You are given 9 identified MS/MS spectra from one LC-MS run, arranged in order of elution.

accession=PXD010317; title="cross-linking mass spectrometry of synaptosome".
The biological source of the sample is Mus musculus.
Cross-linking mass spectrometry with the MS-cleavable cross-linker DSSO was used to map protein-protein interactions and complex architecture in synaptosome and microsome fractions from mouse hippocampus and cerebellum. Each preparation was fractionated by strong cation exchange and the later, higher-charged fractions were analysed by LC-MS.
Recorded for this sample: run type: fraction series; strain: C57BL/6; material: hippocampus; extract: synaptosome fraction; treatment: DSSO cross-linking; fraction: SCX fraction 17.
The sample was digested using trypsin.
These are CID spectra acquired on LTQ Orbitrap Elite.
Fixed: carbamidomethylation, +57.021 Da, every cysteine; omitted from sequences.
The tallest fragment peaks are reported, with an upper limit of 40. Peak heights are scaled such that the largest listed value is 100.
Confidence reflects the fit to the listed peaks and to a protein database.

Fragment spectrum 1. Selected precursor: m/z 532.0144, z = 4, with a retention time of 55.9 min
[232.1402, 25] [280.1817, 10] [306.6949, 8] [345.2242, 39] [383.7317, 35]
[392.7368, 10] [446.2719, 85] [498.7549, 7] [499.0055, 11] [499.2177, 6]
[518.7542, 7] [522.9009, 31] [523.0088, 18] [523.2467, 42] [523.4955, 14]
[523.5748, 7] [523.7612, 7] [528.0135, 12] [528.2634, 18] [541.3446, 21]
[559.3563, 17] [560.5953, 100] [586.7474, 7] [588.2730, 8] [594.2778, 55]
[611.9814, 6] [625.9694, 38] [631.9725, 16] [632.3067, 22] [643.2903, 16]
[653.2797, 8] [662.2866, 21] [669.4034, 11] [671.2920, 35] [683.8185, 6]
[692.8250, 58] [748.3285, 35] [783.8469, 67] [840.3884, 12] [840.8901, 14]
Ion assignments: 232.14 -> y(2)+ +GR; 345.22 -> y(3)+ +L; 446.27 -> y(4)+ +T; 559.36 -> y(5)+ +L; 280.18 -> y(5)++; 392.74 -> y(8)++ +PGA; 671.29 -> b(14)++; 748.33 -> b(16)++ +PG; 499.22 -> b(16)+++; 783.85 -> b(17)++ +A; 522.90 -> b(17)+++; 840.39 -> b(18)++ +L; 560.60 -> b(18)+++; 594.28 -> b(19)+++ +T; 631.97 -> b(20)+++ +L; 541.34 -> y(5)-H2O+; 306.69 -> y(6)-H2O++; 669.40 -> y(7)-H2O+; 383.73 -> y(8)-H2O++; 662.29 -> b(14)-H2O++; 632.31 -> b(20)+++ M+1; 840.89 -> b(18)++ M+1
Likeliest peptide: DASPGRGSHSQSSSPGALTLGR
Confidence in the match: 0.90
Share of listed intensity explained: 70%; From protein: Synapsin-1 (Syn1, O88935)

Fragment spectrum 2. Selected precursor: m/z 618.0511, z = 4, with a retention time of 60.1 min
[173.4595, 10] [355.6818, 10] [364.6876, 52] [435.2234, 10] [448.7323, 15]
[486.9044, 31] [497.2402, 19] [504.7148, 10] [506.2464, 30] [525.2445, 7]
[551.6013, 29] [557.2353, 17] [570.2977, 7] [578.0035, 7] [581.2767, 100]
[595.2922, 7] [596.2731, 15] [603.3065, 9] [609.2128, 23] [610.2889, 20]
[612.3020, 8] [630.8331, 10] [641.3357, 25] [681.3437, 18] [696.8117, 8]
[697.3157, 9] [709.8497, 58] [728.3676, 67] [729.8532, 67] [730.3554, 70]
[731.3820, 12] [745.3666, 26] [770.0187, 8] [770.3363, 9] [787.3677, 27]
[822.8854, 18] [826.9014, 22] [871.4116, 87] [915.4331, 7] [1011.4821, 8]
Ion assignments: 596.27 -> y(10)++; 729.85 -> y(13)++ +PGL; 486.90 -> y(13)+++; 787.37 -> y(14)++ +D; 525.24 -> y(14)+++; 822.89 -> y(15)++ +A; 871.41 -> y(16)++ +P; 581.28 -> y(16)+++; 610.29 -> y(17)+++ +S; 570.30 -> b(6)+; 641.34 -> b(7)+ +A; 728.37 -> b(8)+ +S; 364.69 -> b(8)++; 448.73 -> b(10)++ +PA; 1011.48 -> b(11)+ +D; 506.25 -> b(11)++; 355.68 -> b(8)-H2O++; 497.24 -> b(11)-H2O++; 730.36 -> y(13)++ M+1
Likeliest peptide: ARASPSASPADPGLPEGSERTEMR
Confidence in the match: 0.90
Share of listed intensity explained: 68%; From protein: Regulator of G-protein signaling 20 (Rgs20, Q9QZB1)

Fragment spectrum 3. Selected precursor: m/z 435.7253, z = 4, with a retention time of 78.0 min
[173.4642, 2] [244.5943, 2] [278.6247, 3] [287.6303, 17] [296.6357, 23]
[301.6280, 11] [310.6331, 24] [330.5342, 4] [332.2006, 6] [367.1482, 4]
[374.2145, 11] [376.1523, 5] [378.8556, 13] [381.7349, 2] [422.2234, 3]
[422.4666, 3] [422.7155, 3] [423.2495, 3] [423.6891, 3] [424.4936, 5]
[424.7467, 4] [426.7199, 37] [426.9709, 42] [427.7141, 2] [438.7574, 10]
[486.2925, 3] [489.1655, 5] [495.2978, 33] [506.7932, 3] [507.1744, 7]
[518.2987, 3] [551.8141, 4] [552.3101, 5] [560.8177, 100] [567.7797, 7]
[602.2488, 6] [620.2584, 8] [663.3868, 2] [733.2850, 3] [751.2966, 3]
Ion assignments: 663.39 -> y(6)+; 332.20 -> y(6)++; 381.73 -> y(7)++ +V; 438.76 -> y(8)++ +N; 495.30 -> y(9)++ +L; 330.53 -> y(9)+++; 560.82 -> y(10)++ +M; 374.21 -> y(10)+++; 507.17 -> b(4)+; 620.26 -> b(5)+ +L; 751.30 -> b(6)+ +M; 552.31 -> y(10)-NH3++; 489.17 -> b(4)-H2O+; 602.25 -> b(5)-H2O+; 733.29 -> b(6)-H2O+
Likeliest peptide: EEM[Oxidation]TLMLNVPKPGHK
Confidence in the match: 0.90
Share of listed intensity explained: 48%; From protein: Unconventional myosin-Va (Myo5a, Q99104)

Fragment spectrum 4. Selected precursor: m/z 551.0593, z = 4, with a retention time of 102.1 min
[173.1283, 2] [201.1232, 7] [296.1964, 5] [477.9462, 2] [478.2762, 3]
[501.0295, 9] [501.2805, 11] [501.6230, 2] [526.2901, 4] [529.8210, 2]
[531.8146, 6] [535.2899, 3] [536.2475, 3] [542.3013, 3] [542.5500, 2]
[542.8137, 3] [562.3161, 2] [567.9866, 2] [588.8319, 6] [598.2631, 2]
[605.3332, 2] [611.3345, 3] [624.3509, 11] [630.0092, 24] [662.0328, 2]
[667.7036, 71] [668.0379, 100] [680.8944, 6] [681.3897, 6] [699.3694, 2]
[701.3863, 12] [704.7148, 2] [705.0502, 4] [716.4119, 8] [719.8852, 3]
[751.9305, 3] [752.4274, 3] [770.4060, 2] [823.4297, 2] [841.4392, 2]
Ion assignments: 531.81 -> y(9)++; 588.83 -> y(10)++ +N; 624.35 -> y(11)++ +A; 680.89 -> y(12)++ +L; 716.41 -> y(13)++ +A; 477.95 -> y(13)+++; 751.93 -> y(14)++ +A; 501.62 -> y(14)+++; 567.99 -> y(16)+++ +QA; 630.01 -> y(18)+++ +GE; 667.70 -> y(19)+++ +L; 501.03 -> y(19)++++; 701.39 -> y(20)+++ +T; 526.29 -> y(20)++++; 201.12 -> b(2)+ +VT; 699.37 -> b(7)+; 770.41 -> b(8)+ +A; 841.44 -> b(9)+ +A; 296.20 -> b(3)-H2O+; 823.43 -> b(9)-H2O+; 173.13 -> a(2)+; 501.28 -> y(19)++++ M+1; 668.04 -> y(19)+++ M+1; 681.39 -> y(12)++ M+1; 752.43 -> y(14)++ M+1
Likeliest peptide: VTLGEQAAALANPHDRVVALR
Confidence in the match: 0.99
Share of listed intensity explained: 89%; From protein: HECT-type E3 ubiquitin transferase (Herc1, E9PZP8)

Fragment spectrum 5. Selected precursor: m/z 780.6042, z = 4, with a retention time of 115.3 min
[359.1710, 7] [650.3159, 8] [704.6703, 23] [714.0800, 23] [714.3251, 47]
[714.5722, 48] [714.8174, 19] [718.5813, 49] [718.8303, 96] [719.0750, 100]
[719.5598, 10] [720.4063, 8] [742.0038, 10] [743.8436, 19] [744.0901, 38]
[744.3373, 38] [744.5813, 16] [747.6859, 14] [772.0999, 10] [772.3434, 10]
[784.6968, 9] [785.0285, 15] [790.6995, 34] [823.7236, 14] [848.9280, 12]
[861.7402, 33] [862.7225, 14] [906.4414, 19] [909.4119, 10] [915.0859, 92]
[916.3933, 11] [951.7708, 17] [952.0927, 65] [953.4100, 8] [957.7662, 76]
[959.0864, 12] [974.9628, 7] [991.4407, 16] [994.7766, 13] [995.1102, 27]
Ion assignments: 720.41 -> y(6)+; 848.93 -> y(16)++; 906.44 -> y(17)++ +D; 974.96 -> y(18)++ +H; 650.32 -> y(18)+++; 704.67 -> y(19)+++ +Y; 747.69 -> y(20)+++ +E; 790.70 -> y(21)+++ +E; 823.72 -> y(22)+++ +V; 861.74 -> y(23)+++ +N; 915.09 -> y(24)+++ +C; 957.77 -> y(25)+++ +Q; 718.58 -> y(25)++++; 991.44 -> y(26)+++ +T; 743.84 -> y(26)++++; 359.17 -> b(3)-H2O+; 718.83 -> y(25)++++ M+1; 719.08 -> y(25)++++ M+2; 744.09 -> y(26)++++ M+1; 744.34 -> y(26)++++ M+2; 744.58 -> y(26)++++ M+3
Likeliest peptide: FTQCNVEEYHDFLNSGGGACLFNKPSK
Confidence in the match: 0.90
Share of listed intensity explained: 66%; From protein: Disintegrin and metalloproteinase domain-containing protein 22 (Adam22, Q9R1V6)

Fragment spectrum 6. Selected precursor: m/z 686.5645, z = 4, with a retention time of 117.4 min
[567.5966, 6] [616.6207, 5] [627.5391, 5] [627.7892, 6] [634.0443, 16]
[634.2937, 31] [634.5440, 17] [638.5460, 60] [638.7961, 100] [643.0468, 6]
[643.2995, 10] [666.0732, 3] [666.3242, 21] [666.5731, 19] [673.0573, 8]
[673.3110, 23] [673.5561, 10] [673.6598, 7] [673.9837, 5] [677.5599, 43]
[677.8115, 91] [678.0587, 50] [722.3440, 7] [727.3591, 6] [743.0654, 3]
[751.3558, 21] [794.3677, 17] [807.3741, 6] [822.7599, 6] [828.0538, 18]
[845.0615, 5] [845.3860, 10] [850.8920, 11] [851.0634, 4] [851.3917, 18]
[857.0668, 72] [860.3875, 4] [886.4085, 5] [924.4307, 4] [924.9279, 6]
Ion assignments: 727.36 -> y(12)++; 807.37 -> y(13)++ +C; 850.89 -> y(14)++ +S; 567.60 -> y(14)+++; 924.43 -> y(15)++ +F; 616.62 -> y(15)+++; 722.34 -> y(18)+++ +FGL; 751.36 -> y(19)+++ +S; 794.37 -> y(20)+++ +E; 828.05 -> y(21)+++ +T; 857.07 -> y(22)+++ +S; 643.05 -> y(22)++++; 643.30 -> y(22)++++ M+1; 851.39 -> y(14)++ M+1; 924.93 -> y(15)++ M+1
Likeliest peptide: SSSTESFGLFSCVVNGEEREQTHR
Confidence in the match: 0.90
Share of listed intensity explained: 28%; From protein: C-Jun-amino-terminal kinase-interacting protein 2 (Mapk8ip2, Q9ERE9)

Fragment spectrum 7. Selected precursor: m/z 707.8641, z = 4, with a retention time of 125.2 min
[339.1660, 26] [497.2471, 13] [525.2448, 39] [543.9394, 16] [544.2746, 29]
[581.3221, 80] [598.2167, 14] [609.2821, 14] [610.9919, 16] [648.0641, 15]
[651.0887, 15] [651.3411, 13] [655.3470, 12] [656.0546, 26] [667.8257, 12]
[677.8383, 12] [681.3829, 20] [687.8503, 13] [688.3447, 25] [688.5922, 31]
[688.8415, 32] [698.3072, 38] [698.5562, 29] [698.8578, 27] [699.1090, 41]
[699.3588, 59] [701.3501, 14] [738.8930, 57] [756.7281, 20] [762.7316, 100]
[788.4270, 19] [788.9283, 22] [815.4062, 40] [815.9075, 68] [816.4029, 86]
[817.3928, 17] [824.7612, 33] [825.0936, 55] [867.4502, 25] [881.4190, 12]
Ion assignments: 581.32 -> y(10)++; 681.38 -> y(12)++ +TV; 738.89 -> y(13)++ +D; 788.43 -> y(14)++ +V; 867.45 -> y(16)++ +SA; 610.99 -> y(17)+++ +P; 762.73 -> y(21)+++; 824.76 -> y(22)+++ +W; 756.73 -> b(20)+++; 544.27 -> y(5)-NH3+; 339.17 -> b(3)-H2O+; 525.24 -> b(4)-H2O+; 667.83 -> b(12)-H2O++; 788.93 -> y(14)++ M+1; 825.09 -> y(22)+++ M+1
Likeliest peptide: EVQWPRDSPSAVDTVPLSRFDSALR
Confidence in the match: 0.90
Share of listed intensity explained: 45%; From protein: GDP-D-glucose phosphorylase 1 (Gdpgp1, Q3TLS3)

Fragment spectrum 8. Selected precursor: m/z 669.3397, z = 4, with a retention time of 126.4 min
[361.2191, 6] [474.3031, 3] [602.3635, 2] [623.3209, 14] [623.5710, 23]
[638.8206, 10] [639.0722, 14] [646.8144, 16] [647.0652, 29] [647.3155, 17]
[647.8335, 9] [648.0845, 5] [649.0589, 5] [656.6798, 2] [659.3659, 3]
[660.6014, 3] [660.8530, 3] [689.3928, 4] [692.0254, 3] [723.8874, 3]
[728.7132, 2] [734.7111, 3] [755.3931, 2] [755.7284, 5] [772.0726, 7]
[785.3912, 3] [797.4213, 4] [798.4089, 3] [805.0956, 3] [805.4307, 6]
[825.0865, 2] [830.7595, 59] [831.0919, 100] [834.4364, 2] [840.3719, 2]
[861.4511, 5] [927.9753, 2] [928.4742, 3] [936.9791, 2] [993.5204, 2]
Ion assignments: 659.37 -> y(11)++; 723.89 -> y(12)++ +E; 797.42 -> y(13)++ +F; 861.45 -> y(15)++ +GA; 755.39 -> y(20)+++; 798.41 -> y(21)+++ +E; 830.76 -> y(22)+++ +P; 623.32 -> y(22)++++; 840.37 -> b(8)+; 623.57 -> y(22)++++ M+1; 755.73 -> y(20)+++ M+1; 831.09 -> y(22)+++ M+1
Likeliest peptide: SPPESLNDLGAFESLRVPGKEEFR
Confidence in the match: 0.90
Share of listed intensity explained: 57%; From protein: Syndetin (Vps50, Q8CI71)

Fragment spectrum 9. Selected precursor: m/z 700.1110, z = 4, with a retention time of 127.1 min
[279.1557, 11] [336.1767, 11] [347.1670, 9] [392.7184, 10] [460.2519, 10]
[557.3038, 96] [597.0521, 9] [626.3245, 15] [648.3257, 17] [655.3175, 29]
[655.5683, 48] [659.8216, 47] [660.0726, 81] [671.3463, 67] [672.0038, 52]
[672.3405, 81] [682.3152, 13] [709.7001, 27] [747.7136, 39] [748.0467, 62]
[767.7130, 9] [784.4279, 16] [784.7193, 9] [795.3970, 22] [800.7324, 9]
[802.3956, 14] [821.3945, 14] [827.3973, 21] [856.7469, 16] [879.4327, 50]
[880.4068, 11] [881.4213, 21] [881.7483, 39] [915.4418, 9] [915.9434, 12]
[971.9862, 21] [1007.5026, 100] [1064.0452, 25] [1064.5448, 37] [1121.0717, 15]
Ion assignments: 347.17 -> y(3)+ +GDR; 460.25 -> y(4)+ +L; 557.30 -> y(5)+ +P; 279.16 -> y(5)++; 671.35 -> y(6)+ +N; 336.18 -> y(6)++; 784.43 -> y(7)+ +I; 392.72 -> y(7)++; 802.40 -> b(14)++; 915.44 -> b(16)++ +PE; 971.99 -> b(17)++ +L; 648.33 -> b(17)+++; 1007.50 -> b(18)++ +A; 672.00 -> b(18)+++; 1064.05 -> b(19)++ +I; 709.70 -> b(19)+++; 1121.07 -> b(20)++ +N; 747.71 -> b(20)+++; 672.34 -> b(18)+++ M+1; 748.05 -> b(20)+++ M+1; 915.94 -> b(16)++ M+1; 1064.54 -> b(19)++ M+1
Likeliest peptide: GENGTLSREDFQRIPELAINPLGDR
Confidence in the match: 0.90
Share of listed intensity explained: 62%; From protein: Calcineurin B homologous protein 1 (Chp1, P61022)